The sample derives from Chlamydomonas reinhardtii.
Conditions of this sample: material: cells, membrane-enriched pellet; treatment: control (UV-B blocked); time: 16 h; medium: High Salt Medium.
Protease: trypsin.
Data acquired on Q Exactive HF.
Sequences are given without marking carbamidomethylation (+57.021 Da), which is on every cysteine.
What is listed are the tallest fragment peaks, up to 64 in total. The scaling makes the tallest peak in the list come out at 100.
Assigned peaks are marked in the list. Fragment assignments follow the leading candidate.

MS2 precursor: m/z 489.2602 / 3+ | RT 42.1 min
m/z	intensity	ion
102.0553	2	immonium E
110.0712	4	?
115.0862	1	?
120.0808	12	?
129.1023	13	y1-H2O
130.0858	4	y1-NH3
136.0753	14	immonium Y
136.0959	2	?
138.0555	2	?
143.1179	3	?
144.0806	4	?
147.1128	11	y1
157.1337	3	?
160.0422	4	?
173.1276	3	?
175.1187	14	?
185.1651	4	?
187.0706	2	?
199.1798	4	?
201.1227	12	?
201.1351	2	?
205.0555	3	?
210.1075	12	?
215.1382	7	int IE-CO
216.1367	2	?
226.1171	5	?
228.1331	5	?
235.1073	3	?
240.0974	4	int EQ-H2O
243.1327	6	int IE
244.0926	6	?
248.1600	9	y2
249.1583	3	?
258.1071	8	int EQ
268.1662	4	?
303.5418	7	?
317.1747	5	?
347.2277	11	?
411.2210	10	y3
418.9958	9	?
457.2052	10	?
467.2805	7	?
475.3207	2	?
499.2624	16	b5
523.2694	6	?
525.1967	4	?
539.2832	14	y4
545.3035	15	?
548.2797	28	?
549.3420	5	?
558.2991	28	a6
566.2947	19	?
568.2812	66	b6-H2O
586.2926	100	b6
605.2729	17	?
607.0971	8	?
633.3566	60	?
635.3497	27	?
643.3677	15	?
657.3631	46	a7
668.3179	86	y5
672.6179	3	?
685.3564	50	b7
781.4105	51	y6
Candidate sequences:
#1 GRDVASVIEQYTK	almost certain, 99%
Modified residues: none
Molecular formula: C63H104N18O22
Precursor error: +1.0 ppm
Share of listed intensity explained: 59%
Bond coverage: 8 of 12
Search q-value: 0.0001
Precursor neutral mass: 1464.759 Da
Order taken from the database: G1-A5